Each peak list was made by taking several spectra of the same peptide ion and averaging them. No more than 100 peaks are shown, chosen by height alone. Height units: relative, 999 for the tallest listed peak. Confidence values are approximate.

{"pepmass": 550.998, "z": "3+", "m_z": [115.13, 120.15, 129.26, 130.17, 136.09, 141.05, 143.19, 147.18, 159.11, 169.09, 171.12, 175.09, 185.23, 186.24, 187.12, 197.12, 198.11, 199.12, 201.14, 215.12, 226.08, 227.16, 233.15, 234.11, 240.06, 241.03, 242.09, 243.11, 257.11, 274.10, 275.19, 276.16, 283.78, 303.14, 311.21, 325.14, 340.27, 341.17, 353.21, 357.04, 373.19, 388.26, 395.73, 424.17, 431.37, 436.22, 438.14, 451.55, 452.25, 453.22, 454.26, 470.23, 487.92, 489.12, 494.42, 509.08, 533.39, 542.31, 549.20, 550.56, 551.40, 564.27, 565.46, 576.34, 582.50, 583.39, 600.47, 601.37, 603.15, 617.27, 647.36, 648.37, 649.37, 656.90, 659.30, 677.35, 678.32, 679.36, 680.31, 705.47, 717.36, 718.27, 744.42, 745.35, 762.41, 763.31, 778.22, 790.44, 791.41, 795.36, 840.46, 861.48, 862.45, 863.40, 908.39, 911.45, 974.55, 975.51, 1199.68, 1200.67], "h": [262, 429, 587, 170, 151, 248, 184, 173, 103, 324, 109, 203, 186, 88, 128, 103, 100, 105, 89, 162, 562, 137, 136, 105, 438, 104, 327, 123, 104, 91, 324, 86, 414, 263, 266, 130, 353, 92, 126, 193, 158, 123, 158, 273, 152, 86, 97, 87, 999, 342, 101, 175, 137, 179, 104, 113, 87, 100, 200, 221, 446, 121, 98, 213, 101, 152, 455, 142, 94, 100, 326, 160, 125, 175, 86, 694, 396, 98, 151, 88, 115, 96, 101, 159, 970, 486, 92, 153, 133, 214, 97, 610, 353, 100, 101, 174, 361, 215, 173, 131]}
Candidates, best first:
  PAAVLPQLVDASTLKK: high, 99%
Modified residues: none
Monoisotopic mass: 1649.9716 Da
Fragment matches: 141.05 a2 | 147.18 y1 | 169.09 b2 | 240.06 b3 | 275.19 y2 | 311.21 a4 | 388.26 y3 | 395.73 b8++ | 431.37 y8++ | 452.25 b5 | 453.22 b5 isotope | 487.92 y9++ | 576.34 y5 | 600.47 y11++ | 647.36 y6 | 648.37 y6 isotope | 656.90 y12++ | 677.35 b7 | 678.32 b7 isotope | 745.35 y7-NH3 | 762.41 y7 | 763.31 y7 isotope | 790.44 b8 | 861.48 y8 | 862.45 y8 isotope | 974.55 y9 | 975.51 y9 isotope | 1199.68 y11 | 1200.67 y11 isotope

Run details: This sample is of Zea mays origin. Fragmentation type: HCD. The fragment scans are low resolution (about ±0.5 m/z).